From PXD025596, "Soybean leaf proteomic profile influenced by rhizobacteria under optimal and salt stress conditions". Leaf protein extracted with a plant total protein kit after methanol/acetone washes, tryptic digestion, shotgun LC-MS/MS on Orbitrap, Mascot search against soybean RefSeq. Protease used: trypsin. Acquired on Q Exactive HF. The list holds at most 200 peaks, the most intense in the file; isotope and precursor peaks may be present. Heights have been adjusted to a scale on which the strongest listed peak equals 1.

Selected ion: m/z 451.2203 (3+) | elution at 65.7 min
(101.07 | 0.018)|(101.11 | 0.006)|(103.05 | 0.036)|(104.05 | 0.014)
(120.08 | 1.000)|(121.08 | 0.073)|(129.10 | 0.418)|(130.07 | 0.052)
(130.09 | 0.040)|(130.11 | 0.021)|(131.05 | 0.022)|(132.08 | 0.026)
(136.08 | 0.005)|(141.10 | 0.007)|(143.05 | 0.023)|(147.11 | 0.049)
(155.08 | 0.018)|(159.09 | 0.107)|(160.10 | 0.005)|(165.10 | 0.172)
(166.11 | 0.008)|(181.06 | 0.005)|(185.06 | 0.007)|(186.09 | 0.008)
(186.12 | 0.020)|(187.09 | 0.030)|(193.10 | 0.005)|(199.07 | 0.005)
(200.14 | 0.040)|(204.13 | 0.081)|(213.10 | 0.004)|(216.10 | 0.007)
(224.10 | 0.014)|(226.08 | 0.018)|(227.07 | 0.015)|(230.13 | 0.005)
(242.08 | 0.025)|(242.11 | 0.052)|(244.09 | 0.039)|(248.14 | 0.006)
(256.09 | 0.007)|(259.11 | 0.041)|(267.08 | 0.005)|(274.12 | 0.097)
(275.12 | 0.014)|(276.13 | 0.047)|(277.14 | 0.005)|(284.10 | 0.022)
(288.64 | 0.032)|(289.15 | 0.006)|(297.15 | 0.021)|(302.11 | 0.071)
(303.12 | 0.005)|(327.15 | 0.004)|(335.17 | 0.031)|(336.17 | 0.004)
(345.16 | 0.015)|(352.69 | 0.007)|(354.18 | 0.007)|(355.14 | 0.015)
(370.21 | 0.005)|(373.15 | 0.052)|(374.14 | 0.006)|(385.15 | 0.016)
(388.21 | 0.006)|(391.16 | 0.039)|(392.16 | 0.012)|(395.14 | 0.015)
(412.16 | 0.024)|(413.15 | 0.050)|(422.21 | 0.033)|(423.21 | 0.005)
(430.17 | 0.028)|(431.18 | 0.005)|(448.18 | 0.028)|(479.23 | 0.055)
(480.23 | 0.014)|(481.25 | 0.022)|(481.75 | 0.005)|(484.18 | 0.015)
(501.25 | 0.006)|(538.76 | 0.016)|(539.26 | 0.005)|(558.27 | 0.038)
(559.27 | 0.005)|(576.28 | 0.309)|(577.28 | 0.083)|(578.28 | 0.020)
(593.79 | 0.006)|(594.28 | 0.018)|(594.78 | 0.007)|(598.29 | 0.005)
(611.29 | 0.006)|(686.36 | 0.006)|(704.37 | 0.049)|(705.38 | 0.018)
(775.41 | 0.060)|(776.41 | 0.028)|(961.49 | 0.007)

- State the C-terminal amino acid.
  Lysine, written K.

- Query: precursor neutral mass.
  With 1.00728 as the proton mass, (m/z − 1.00728) × 3 = 1350.639 Da.

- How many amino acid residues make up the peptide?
  It contains 12 residues.

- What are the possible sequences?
  FQDWAKPGSMGK
Match probability: 0.99
Alternative assignments: n/a

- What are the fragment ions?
  101.07 imm. Q | 101.11 imm. K | 104.05 imm. M | 120.08 imm. F | 121.08 imm. F M+1 | 129.10 y1-H2O | 130.09 y1-NH3 | 130.11 y1-H2O M+1 | 147.11 y1 | 155.08 internal PG | 159.09 imm. W | 160.10 imm. W M+1 | 186.12 y2-H2O | 200.14 internal AK | 204.13 y2 | 216.10 internal QD-CO | 224.10 internal PGS-H2O | 242.11 internal PGS | 244.09 internal QD | 248.14 a2 | 259.11 b2-NH3 | 274.12 internal DW-CO | 275.12 internal DW-CO M+1 | 276.13 b2 | 277.14 b2 M+1 | 288.64 y6++ | 289.15 y6++ M+1 | 302.11 internal DW | 303.12 internal DW M+1 | 335.17 y3 | 352.69 y7++ | 370.21 internal KPGS | 373.15 b3-H2O | 374.14 b3-NH3 | 388.21 y8++ | 391.16 b3 | 392.16 b3 M+1 | 422.21 y4 | 423.21 y4 M+1 | 430.17 internal QDW | 431.18 internal QDW M+1 | 479.23 y5 | 480.23 y5 M+1 | 481.25 y9++ | 481.75 y9++ M+1 | 501.25 internal DWAK | 538.76 y10++ | 539.26 y10++ M+1 | 558.27 y6-H2O | 559.27 y6-H2O M+1 | 576.28 y6 | 577.28 y6 M+1 | 593.79 y11-H2O++ | 704.37 y7 | 705.38 y7 M+1 | 775.41 y8 | 776.41 y8 M+1 | 961.49 y9

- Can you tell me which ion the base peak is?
  Assignment for m/z 120.08: imm. F, i.e. the immonium ion of phenylalanine.

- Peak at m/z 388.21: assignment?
  That's y8++ at m/z 388.21, in other words the last 8 residues (AKPGSMGK), charge 2+.